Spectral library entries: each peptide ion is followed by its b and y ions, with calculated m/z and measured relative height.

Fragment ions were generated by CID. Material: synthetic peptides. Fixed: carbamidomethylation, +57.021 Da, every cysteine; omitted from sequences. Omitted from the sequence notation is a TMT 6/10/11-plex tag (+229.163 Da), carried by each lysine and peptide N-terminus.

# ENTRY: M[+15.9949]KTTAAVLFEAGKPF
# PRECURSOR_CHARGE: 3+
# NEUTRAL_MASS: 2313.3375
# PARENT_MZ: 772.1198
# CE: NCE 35
M/Z;Relative intensity;ion
263.14;833;y2
504.30;417;b5(2+)
539.82;2500;b6(2+)
589.35;6251;b7(2+)
620.40;833;y3
645.90;5834;b8(2+)
677.42;3751;y4
689.90;417;y11(2+)
719.43;3334;b9(2+)
740.42;2500;y12(2+)
748.46;2083;y5
783.95;4165;b10(2+)
819.47;4165;b11(2+)
847.98;2500;b12(2+)
877.50;2083;y6
1024.57;2500;y7
1026.61;9999;b13(2+)
1078.63;417;b6
1137.65;1250;y8

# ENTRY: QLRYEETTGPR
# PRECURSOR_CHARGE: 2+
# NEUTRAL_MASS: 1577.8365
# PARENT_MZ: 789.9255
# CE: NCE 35
M/Z;Relative intensity;ion
272.17;250;y2
329.19;875;y3
330.67;750;y6(2+)
358.23;2250;b1
395.19;250;y7(2+)
430.24;1000;y4
460.26;625;b5(2+)
471.31;1500;b2
524.78;1125;b6(2+)
531.29;9999;y5
554.77;250;y9(2+)
575.31;500;b7(2+)
611.31;1750;y10(2+)
625.83;1374;b8(2+)
627.41;2624;b3
654.34;2375;b9(2+)
660.33;7123;y6
702.87;4126;b10(2+)
919.52;7997;b5
952.44;4250;y8
1048.56;9501;b6
1108.54;125;y9
1149.61;875;b7
1221.62;250;y10
1250.66;875;b8
1307.68;1750;b9
1404.73;1750;b10

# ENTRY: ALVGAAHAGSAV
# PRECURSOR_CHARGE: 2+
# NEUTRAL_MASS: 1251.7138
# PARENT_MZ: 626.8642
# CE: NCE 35
M/Z;Relative intensity;ion
301.21;425;b1
404.21;1064;y5
414.29;638;b2
425.26;9999;b7(2+)
460.78;9149;b8(2+)
489.29;8725;b9(2+)
513.36;1489;b3
532.81;9359;b10(2+)
541.27;1915;y6
568.32;9999;b11(2+)
570.38;638;b4
612.31;851;y7
641.42;1915;b5
712.46;6596;b6
740.37;1064;y9
839.44;638;y10
849.51;4043;b7
920.55;425;b8
952.52;213;y11

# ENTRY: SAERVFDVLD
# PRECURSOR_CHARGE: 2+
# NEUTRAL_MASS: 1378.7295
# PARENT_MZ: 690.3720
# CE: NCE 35
M/Z;Relative intensity;ion
247.13;100;y2
317.20;200;b1
386.73;200;b5(2+)
388.24;200;b2
432.23;500;y7(2+)
460.26;500;b6(2+)
461.22;100;y4
496.76;200;y8(2+)
517.28;9999;b3
532.27;200;y9(2+)
567.31;4199;b8(2+)
608.29;800;y5
623.85;7099;b9(2+)
673.38;700;b4
772.45;200;b5
863.46;700;y7
919.52;200;b6
1034.55;300;b7
1063.54;200;y9
1133.62;500;b8

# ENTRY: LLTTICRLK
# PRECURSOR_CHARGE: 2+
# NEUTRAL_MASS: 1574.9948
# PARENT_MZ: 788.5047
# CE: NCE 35
M/Z;Relative intensity;ion
343.25;2888;b1
376.28;2221;y1
456.34;2333;b2
459.79;111;y5(2+)
489.36;1555;y2
510.32;333;y6(2+)
544.33;1444;b7(2+)
557.39;9999;b3
560.84;333;y7(2+)
600.87;666;b8(2+)
617.38;555;y8(2+)
645.46;889;y3
658.43;1222;b4
771.52;2221;b5
805.49;1333;y4
918.58;889;y5
931.55;333;b6
1019.62;2444;y6
1087.65;1111;b7
1120.67;3889;y7
1200.73;1555;b8
1233.76;5112;y8